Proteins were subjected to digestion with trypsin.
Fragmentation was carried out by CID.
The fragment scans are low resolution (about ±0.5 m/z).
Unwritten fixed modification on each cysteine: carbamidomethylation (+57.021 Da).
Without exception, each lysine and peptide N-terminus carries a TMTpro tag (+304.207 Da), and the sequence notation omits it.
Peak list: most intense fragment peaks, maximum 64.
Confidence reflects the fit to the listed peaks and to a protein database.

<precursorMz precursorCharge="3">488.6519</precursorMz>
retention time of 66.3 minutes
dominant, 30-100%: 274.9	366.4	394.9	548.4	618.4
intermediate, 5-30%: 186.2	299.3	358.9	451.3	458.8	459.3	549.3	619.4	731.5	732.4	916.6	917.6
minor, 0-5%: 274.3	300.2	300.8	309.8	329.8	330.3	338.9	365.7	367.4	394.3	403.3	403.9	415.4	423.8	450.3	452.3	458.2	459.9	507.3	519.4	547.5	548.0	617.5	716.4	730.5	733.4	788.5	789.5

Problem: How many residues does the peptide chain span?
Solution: 9 residues.

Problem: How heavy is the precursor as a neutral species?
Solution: 1462.934 Da [(m/z − 1.00728) × 3].

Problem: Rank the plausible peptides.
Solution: IASGVIAPK (0.90)

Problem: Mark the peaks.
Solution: 274.9 -> y2^2, 366.4 -> y4^2 or b5^2, 451.3 -> y1, 452.3 -> y1 13C, 458.8 -> b7^2, 548.4 -> y2, 549.3 -> y2 13C, 916.6 -> b7, 917.6 -> b7 13C

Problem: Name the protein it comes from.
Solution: Transmembrane protease serine 11A (TMPRSS11A, Q6ZMR5), residues 187 to 195.

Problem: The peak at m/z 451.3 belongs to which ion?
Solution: Peak m/z 451.3 -> y1: the last residue (K), charge 1+.

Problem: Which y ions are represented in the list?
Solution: y1 and y2.